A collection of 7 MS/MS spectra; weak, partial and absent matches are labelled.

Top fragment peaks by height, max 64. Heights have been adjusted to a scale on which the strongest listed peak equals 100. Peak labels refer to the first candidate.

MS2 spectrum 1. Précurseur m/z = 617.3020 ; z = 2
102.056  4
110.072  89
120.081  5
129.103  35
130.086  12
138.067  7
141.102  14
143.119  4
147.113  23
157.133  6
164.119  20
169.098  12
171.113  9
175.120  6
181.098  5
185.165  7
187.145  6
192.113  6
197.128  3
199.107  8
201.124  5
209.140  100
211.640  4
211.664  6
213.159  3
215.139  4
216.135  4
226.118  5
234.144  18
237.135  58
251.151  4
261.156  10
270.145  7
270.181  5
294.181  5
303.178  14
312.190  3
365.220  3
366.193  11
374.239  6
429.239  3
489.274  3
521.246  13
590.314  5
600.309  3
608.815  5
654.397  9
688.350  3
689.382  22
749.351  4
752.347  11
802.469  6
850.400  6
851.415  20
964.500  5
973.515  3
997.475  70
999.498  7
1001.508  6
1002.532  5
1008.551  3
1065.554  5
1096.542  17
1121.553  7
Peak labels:
209.140 a2
110.072 Imm-H
997.475 y8
237.135 b2
1096.542 y9
303.178 y3
521.246 y4
366.193 b3-H2O
175.120 y1
187.145 int(TI-CO)
850.400 y7
120.081 Imm-F
215.139 int(TI)
749.351 y6
197.128 int(TI-H2O)
Best match: HVFTIDW[+31.9898]AGR - good, 90%
Monoisotopic mass: 1232.5938 Da
Precursor mass error: -3.5 ppm
Matched intensity: 51%
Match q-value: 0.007
Stretches of unproven order: I5-D6, A8-G9

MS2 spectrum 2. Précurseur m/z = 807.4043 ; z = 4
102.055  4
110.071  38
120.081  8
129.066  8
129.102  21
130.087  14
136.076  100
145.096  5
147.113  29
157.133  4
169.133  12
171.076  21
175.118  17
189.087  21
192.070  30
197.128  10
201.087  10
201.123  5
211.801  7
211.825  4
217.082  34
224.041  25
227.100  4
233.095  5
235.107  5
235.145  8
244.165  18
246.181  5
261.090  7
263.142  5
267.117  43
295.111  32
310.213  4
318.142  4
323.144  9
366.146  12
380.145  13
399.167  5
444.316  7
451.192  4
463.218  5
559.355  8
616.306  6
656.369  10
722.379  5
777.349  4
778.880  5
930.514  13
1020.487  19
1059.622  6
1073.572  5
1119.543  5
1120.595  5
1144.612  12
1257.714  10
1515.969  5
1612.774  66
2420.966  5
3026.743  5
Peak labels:
136.076 Imm-Y
110.071 Imm-H
217.082 b2
147.113 y1
189.087 a2
129.102 y1-H2O
130.087 y1-NH3
930.514 y9
380.145 b3
1144.612 y11
1257.714 y12
444.316 y4
246.181 y2
1073.572 y10
102.055 Imm-E
Best match: TDYMEPVTHTESGTAHIVLAE[+14.0157]GDNSIVVVK - tentative, 40%; else other - tentative, 60%

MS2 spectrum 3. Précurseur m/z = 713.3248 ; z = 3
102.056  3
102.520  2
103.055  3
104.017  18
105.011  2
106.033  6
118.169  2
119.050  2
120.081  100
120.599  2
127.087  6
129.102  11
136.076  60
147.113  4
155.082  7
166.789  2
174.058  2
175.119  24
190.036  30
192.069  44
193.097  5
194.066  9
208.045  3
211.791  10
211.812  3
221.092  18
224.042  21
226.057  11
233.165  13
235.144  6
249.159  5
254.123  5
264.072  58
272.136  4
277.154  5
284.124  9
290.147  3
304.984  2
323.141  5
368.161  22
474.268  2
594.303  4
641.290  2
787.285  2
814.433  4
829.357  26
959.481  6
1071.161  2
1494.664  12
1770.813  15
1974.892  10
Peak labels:
120.081 Imm-F
136.076 Imm-Y
829.357 y14++
175.119 y1
368.161 b3
221.092 b2
1770.813 y15
1494.664 y13
1974.892 y17
193.097 a2
277.154 int(IY)
249.159 int(IY-CO)
272.136 y2-NH3
594.303 y5
102.056 Imm-E
Best match: YGFIYVDRDNEGN[+0.9840]GTFNR - tentative, 60%; else YGFIYVDRDN[+0.9840]EGNGTFNR - speculative, 15%; else YGFIYVDRDNEGNGTFN[+0.9840]R - speculative, 5%; else other - speculative, 20%
The fragments leave the site open.

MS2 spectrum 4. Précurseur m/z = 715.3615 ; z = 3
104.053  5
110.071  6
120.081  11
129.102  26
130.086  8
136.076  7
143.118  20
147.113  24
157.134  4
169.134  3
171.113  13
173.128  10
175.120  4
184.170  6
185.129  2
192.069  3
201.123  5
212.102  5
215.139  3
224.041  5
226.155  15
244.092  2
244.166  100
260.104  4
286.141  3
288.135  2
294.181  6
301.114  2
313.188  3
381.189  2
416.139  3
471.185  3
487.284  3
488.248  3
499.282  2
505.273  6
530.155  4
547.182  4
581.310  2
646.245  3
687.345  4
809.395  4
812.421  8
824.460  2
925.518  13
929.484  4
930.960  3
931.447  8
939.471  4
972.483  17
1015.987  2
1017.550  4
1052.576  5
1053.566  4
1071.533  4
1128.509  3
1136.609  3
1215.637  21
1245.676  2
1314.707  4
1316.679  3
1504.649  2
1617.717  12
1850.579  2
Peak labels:
244.166 y2
129.102 y1-H2O
147.113 y1
1215.637 y10
143.118 a2
226.155 y2-H2O
171.113 b2
173.128 int(LS-CO)
130.086 y1-NH3
136.076 Imm-Y
110.071 Imm-H
104.053 Imm-M
1052.576 y9
201.123 int(LS)
1314.707 y11
416.139 int(N[+0.9840]GEN)
487.284 y4
286.141 int(GIN[+0.9840])
824.460 y7
244.092 int(EN)
301.114 int(GEN)
381.189 int(HKD)
1015.987 y18++
Best match: LGIN[+0.9840]GENMVYLDLSHKDPK - fair, 75%; else LGINGEN[+0.9840]MVYLDLSHKDPK - speculative, 15%
The fragments leave the site open.

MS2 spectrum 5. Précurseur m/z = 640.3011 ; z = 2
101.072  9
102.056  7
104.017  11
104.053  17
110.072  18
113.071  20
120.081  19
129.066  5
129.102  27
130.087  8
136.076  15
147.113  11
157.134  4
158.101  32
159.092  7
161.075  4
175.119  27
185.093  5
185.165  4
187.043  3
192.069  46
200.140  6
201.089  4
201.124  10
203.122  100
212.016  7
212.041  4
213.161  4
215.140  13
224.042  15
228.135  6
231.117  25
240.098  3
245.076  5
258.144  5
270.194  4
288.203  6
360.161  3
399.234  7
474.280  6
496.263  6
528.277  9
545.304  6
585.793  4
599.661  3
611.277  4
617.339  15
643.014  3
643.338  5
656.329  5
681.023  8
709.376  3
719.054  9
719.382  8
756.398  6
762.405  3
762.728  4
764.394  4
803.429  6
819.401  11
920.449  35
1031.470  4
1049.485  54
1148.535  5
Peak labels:
203.122 a2
1049.485 y8
920.449 y7
175.119 y1
231.117 b2
104.053 Imm-M
617.339 y4
819.401 y6
102.056 Imm-E
159.092 Imm-W
288.203 y2
474.280 y3
270.194 y2-H2O
360.161 b3
Best match: MVETSDE[+14.0157]WIR - good, 90%
Monoisotopic mass: 1278.5914 Da
Precursor mass error: -3.0 ppm
Matched intensity: 42%
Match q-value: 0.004
Stretches of unproven order: M1-V2, S5-D6

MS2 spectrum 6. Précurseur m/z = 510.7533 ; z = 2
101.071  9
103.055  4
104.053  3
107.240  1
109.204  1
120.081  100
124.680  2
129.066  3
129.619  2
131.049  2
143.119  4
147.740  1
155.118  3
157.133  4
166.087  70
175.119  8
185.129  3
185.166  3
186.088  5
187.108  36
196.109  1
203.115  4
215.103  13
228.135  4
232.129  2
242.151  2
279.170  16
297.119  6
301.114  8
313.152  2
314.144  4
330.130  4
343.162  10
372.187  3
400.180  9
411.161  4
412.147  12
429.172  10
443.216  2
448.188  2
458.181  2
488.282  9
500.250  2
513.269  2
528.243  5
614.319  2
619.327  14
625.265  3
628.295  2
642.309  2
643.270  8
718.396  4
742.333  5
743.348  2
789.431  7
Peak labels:
120.081 Imm-F
166.087 y1
187.108 a2
279.170 y2
215.103 b2
343.162 b3
429.172 int(QGQD)
400.180 b4
101.071 Imm-Q
301.114 int(GQD)
643.270 b6
186.088 int(QG)
528.243 b5
742.333 b7
228.135 int(VQ)
314.144 int(QGQ)
625.265 b6-H2O
372.187 a4
500.250 a5
Best match: DVQGQDVLF - firm, 99%
Monoisotopic mass: 1019.4924 Da
Precursor mass error: -0.3 ppm
Matched intensity: 71%
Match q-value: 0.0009
Stretches of unproven order: D1-V2

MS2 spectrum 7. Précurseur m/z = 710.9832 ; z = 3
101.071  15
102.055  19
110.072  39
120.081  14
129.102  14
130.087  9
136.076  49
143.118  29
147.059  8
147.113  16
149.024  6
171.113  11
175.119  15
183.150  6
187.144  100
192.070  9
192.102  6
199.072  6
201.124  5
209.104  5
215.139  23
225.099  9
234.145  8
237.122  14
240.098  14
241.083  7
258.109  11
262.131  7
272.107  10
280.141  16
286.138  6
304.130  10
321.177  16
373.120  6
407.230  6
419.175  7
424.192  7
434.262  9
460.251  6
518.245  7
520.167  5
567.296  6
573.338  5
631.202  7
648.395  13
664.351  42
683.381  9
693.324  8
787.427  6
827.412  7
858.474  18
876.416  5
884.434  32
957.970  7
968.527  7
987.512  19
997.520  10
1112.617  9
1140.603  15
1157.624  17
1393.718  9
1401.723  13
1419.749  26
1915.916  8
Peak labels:
136.076 Imm-Y
664.351 y5
884.434 y7
102.055 a1
147.113 y1
101.071 Imm-Q
129.102 y1-H2O
120.081 Imm-F
997.520 y8
130.087 y1-NH3
518.245 int(PC[+71.0371]FV)
631.202 b5-H2O
827.412 y6
419.175 int(PC[+71.0371]F)
567.296 y4
199.072 b2-H2O
373.120 b3-H2O
520.167 b4
Best match: ESC[+71.0371]EEVEQELGYPC[+71.0371]FVK - good, 90%

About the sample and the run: The sample analysed here came from Bacillus subtilis subsp. subtilis str. 168. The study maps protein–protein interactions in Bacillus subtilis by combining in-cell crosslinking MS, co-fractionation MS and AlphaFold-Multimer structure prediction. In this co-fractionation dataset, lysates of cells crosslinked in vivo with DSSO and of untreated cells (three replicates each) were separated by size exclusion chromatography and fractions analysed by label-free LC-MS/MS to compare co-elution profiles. Proteins were proteolysed with trypsin. Spectrometer: Q Exactive.